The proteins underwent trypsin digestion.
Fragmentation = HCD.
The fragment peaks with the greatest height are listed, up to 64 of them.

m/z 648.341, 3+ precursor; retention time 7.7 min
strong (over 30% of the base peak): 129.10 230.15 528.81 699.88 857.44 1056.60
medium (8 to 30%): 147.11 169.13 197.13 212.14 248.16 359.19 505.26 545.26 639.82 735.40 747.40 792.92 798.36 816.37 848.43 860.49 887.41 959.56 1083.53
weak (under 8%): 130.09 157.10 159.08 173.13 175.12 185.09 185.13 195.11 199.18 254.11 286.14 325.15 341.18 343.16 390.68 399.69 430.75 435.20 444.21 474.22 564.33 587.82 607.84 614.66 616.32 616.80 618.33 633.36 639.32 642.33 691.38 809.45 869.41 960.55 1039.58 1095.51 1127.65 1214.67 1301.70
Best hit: TKEDAPSSAPVINKQETK
Estimated confidence: secure
Matched intensity: 87%
Order not shown by the fragments: Q15-E16
Ions assigned: y1 = 147.11, y2 = 248.16, y4 = 505.26, y5 = 633.36, y6 = 747.40, y7 = 860.49, y7++ = 430.75, y8 = 959.56, y9 = 1056.60, y9++ = 528.81, y10 = 1127.65, y10++ = 564.33, y11 = 1214.67, y11++ = 607.84, y12 = 1301.70, y13++ = 699.88, y14++ = 735.40, y15++ = 792.92, y16++ = 857.44, y17+++ = 614.66, b2 = 230.15, b3 = 359.19, b4 = 474.22, b5 = 545.26, b8 = 816.37, b9 = 887.41, b9++ = 444.21, b11 = 1083.53, b16++ = 848.43, y1-H2O = 129.10, y1-NH3 = 130.09, y9-NH3 = 1039.58, b2-H2O = 212.14, b3-H2O = 341.18, b8-H2O = 798.36, b8-H2O++ = 399.69, b9-H2O = 869.41, b9-H2O++ = 435.20, p-H2O+++ = 642.33, PS-CO internal = 157.10, SA internal = 159.08, PV-CO internal = 169.13, PS internal = 185.09, PV internal = 197.13, APSS internal = 343.16